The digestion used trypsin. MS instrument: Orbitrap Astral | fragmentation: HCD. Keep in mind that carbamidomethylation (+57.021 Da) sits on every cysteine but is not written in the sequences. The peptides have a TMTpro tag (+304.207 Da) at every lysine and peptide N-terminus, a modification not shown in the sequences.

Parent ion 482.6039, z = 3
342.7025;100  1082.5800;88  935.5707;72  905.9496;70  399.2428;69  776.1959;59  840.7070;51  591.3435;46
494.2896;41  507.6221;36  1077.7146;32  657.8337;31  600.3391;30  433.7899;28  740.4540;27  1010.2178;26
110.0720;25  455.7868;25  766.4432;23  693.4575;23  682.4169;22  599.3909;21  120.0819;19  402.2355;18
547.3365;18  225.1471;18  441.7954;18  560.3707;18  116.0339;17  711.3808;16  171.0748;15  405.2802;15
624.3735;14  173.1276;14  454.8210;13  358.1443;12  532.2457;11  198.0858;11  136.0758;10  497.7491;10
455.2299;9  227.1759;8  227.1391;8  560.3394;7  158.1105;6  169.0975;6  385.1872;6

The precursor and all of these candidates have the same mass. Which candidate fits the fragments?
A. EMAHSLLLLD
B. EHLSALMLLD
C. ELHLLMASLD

C; ELHLLMASLD. Matched b and y ions per candidate: 1 for A, 2 for B and 5 for C.

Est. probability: 95%
Fragment annotation:
b(2)+: 547.3365
b(3)++: 342.7025
b(4)++: 399.2428
b(5)++: 455.7868
b(8)++: 600.3391
y(1)-H2O+: 116.0339
imm(H): 110.0720